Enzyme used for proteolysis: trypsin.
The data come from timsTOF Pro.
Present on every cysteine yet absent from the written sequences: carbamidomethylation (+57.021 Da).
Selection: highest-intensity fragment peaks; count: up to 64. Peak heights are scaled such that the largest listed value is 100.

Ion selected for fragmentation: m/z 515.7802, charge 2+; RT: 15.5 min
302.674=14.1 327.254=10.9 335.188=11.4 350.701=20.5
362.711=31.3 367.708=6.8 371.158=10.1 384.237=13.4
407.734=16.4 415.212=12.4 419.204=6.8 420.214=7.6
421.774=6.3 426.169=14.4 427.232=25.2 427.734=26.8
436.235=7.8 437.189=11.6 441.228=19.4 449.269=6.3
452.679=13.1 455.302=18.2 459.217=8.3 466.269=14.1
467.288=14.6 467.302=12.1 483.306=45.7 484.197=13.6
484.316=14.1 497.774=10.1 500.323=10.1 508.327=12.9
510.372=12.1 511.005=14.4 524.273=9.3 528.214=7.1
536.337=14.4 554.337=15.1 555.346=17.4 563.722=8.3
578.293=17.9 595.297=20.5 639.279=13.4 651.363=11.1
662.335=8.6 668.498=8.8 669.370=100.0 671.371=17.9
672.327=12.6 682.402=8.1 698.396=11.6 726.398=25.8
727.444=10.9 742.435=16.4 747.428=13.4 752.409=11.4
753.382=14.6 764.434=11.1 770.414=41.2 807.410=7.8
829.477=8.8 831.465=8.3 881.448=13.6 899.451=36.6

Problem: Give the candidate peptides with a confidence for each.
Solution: QRVVADTEL
Confidence: confident, 99%

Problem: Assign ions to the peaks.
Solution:
- 335.188: b_6²⁺
- 384.237: b_3
- 441.228: b_8-H2O²⁺
- 459.217: y_4-H2O
- 466.269: b_4-NH3
- 483.306: b_4
- 536.337: b_5-H2O
- 554.337: b_5
- 651.363: b_6-H2O
- 669.370: b_6
- 752.409: b_7-H2O
- 753.382: b_7-NH3
- 770.414: b_7
- 881.448: b_8-H2O
- 899.451: b_8